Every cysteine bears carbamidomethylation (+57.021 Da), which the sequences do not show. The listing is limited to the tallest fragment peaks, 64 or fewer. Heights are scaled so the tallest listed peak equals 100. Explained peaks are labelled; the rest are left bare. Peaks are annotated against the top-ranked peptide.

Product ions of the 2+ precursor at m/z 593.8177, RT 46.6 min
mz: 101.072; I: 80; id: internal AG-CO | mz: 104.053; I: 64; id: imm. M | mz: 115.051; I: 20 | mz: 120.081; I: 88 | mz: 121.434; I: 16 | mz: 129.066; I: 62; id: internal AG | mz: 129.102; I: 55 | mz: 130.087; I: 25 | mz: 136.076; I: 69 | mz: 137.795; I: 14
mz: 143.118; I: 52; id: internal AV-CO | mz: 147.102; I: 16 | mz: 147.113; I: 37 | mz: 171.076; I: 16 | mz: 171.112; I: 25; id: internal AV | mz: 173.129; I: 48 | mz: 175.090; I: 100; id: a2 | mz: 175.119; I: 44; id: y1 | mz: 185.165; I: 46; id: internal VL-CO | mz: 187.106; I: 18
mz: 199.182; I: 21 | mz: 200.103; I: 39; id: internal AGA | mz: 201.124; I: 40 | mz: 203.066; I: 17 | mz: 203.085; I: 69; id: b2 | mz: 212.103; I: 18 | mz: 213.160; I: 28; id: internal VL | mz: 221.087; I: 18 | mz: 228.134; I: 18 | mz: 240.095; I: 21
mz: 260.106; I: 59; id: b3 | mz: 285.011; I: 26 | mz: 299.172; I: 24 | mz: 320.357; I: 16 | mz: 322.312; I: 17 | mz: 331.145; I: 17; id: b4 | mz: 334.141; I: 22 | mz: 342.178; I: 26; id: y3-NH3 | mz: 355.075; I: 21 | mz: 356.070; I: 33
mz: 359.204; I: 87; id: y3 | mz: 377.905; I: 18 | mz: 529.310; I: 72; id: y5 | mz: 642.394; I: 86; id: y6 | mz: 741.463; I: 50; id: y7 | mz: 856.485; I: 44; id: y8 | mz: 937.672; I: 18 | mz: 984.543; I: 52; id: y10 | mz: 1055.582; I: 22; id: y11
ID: MAGADVLAVPSR
Confidence in the match: 99%
Modifications: none
Elemental formula: C50H87N15O16S
Calculated monoisotopic mass: 1185.6176 Da
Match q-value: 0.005
Specificity: one end was not made by the enzyme
Stretches of unproven order: A8-V9, P10-S11

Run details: Digestion enzyme: trypsin. Instrument: Q Exactive Plus; fragmentation: HCD.